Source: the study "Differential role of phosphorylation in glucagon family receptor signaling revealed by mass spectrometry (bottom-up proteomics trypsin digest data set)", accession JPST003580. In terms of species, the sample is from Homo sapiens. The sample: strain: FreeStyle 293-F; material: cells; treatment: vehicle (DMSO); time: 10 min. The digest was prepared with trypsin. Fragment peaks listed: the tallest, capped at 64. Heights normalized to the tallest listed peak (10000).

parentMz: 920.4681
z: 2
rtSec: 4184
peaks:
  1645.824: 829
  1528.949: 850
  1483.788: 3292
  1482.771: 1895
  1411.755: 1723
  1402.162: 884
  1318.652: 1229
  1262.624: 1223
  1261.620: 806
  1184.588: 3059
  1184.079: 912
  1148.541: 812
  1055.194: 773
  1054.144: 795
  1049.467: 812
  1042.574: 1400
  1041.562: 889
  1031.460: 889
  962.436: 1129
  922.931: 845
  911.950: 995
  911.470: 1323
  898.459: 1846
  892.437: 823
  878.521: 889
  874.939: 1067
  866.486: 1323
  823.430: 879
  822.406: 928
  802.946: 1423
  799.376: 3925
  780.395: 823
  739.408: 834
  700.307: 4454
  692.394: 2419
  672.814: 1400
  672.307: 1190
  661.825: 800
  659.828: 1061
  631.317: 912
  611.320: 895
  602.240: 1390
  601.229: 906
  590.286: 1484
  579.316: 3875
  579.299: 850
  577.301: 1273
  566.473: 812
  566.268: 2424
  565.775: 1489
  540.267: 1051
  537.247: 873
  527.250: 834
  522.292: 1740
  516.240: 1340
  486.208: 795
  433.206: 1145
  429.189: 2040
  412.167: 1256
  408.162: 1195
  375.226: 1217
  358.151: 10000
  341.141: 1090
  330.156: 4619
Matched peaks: y3 +IDK (375.226) | y4 +F (522.292) | y5 +G (579.316) | y6 +I (692.394) | y9 +YSV (1041.562) | y13 (1411.755) | y14 +A (1482.771) | y15 +Y (1645.824) | y15^2 (823.430) | b2 +H[Carbamidomethyl]Y (358.151) | b3 +A (429.189) | b4 +G (486.208) | b5 +D (601.229) | b6 +V (700.307) | b7 +V (799.376) | b8 +Y (962.436) | b9 +S (1049.467) | b10 +V (1148.541) | b11 +I (1261.620) | b11^2 (631.317) | b12 +G (1318.652) | b12^2 (659.828) | b9-H2O (1031.460) | b9-H2O^2 (516.240) | b10-H2O^2 (565.775) | a2 (330.156) | a6 (672.307) | parent-H2O^2 (911.470) | parent-NH3^2 (911.950) | int. GFID (433.206) | b11 isotope (1262.624)
Top candidate: H[Carbamidomethyl]YAGDVVYSVIGFIDK (medium, 65%); else [Carbamidomethyl]-HYAGDVVYSVIGFIDK (very low, 25%)
Protein match: Unconventional myosin-Id (MYO1D, O94832)
Taxon: Homo sapiens
Measured neutral mass: 1838.922 Da